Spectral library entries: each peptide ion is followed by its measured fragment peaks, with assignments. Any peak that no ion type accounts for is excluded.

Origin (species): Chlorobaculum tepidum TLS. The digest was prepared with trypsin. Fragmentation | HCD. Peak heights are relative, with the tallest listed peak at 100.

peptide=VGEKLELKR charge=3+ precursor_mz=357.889
187.07: 8 int GE
208.65: 3 y3 2+
214.19: 2 int KL-CO
215.14: 3 int LE-CO
242.19: 4 int KL
243.13: 4 int LE
258.14: 2 a3
286.19: 8 y2-NH3
297.16: 6 int GEK-H2O
303.21: 15 y2
315.17: 4 int GEK
353.22: 4 int EKL-H2O
371.23: 3 int EKL
385.25: 6 y6-NH3 2+
393.76: 15 y6 2+
399.27: 5 y3-NH3
416.30: 33 y3
428.25: 11 int GEKL
449.28: 5 b8 2+
449.78: 5 b8 2+ isotope
486.80: 15 y8 2+
527.33: 8 y4-H2O
528.32: 5 y4-NH3
545.34: 60 y4
640.41: 2 y5-H2O
641.40: 5 y5-NH3
658.42: 100 y5
769.50: 3 y6-NH3
786.52: 21 y6
Match probability: 0.99